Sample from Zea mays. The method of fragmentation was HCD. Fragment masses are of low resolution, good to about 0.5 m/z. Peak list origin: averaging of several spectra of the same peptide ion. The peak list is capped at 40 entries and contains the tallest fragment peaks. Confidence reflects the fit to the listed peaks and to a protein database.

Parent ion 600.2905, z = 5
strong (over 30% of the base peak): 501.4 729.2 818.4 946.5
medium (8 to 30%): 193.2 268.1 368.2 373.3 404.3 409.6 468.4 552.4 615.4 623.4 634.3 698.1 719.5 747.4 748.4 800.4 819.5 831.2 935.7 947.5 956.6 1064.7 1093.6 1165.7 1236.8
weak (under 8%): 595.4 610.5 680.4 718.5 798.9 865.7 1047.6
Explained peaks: y4 = 404.3, y5 +P = 501.4, y9 = 935.7, y9(2+) = 468.4, y10 +E = 1064.7, y11 +T = 1165.7, y12 +A = 1236.8, y14(2+) +GY = 729.2, y16(2+) +GM(ox) = 831.2, b5 = 634.3, b6 +L = 747.4, b7 +A = 818.4, b7(2+) = 409.6, b8 +Q = 946.5, b9 +F = 1093.6, b12(2+) +MLG = 698.1, y10-17 = 1047.6, b6 M+1 = 748.4, b7 M+1 = 819.5, b8 M+1 = 947.5
Assignment: EHHDDLAQFMLGM(ox)GYATEALHLPGISK
Match confidence: 0.80
Alternatives: EHHDDLAQFM(ox)LGMGYATEALHLPGISK (0.20)
The site of the modification is ambiguous.